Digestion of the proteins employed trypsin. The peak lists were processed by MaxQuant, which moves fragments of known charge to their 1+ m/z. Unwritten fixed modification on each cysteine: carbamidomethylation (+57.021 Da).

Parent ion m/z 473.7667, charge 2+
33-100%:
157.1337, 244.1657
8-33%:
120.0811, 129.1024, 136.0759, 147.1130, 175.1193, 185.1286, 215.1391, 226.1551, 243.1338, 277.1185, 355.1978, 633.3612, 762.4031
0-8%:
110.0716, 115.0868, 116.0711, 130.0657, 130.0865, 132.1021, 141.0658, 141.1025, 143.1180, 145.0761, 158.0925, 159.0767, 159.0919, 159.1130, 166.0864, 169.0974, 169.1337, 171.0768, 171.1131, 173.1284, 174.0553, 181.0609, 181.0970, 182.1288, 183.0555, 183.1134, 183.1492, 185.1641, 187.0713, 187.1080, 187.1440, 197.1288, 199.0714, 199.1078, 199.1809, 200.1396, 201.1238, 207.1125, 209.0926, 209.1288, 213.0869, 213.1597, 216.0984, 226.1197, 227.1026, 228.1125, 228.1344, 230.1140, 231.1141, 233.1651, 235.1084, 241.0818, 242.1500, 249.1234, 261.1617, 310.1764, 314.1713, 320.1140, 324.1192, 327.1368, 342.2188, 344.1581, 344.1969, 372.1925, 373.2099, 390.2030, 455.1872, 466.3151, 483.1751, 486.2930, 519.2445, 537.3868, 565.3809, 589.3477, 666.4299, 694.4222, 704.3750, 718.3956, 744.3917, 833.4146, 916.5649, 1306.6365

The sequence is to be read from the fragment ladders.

From precursor m/z 473.7667 and charge 2+, the neutral mass comes to 945.519 Da.

y-ion series, C-terminus onward, starting at 19.018 (water plus a proton):
y1 147.1130: +128.0952 = K
y2 244.1657: +97.0527 = P
y3 373.2099: +129.0442 = E
y4 486.2930: +113.0831 = L/I
y5 633.3612: +147.0682 = F
y6 762.4031: +129.0419 = E
Mass difference, last y ion to MH+: 184.12 = a gap (could be A + L/I, in either order)

Here is the b series, read from the N-terminus and starting from a proton (1.007):
b2 185.1286: +184.1213 = a gap (could be A + L/I, in either order)
b3 314.1713: +129.0427 = E

These singly charged ions give only part of the sequence: [184.1213]EFLEPK. I and L are not distinguished.

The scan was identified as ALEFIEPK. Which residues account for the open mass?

AL accounts for the 184.1213 gap (calc. 184.121).
Calculated mass 945.517 Da; observed 945.519 Da.

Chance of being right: 99%
Ions assigned: a_2 at 157.1337 | y_2 at 244.1657 | y_3-H2O at 355.1978 | b_2 at 185.1286 | imm(F) at 120.0811 | y_6 at 762.4031 | y_1-H2O at 129.1024 | internal EF at 277.1185 | y_1 at 147.1130 | internal LE-CO at 215.1391 | internal LE at 243.1338 | y_2-H2O at 226.1551 | y_5 at 633.3612 | internal LEF at 390.2030 | y_1-NH3 at 130.0865 | y_4 at 486.2930 | internal EF-CO at 249.1234 | y_3 at 373.2099 | internal FI-CO at 233.1651 | internal FI at 261.1617 | internal LEF-H2O at 372.1925 | y_6-H2O at 744.3917 | b_3 at 314.1713 | internal EP at 227.1026 | internal EP-H2O at 209.0926 | internal EFIE at 519.2445 | internal EP-CO at 199.1078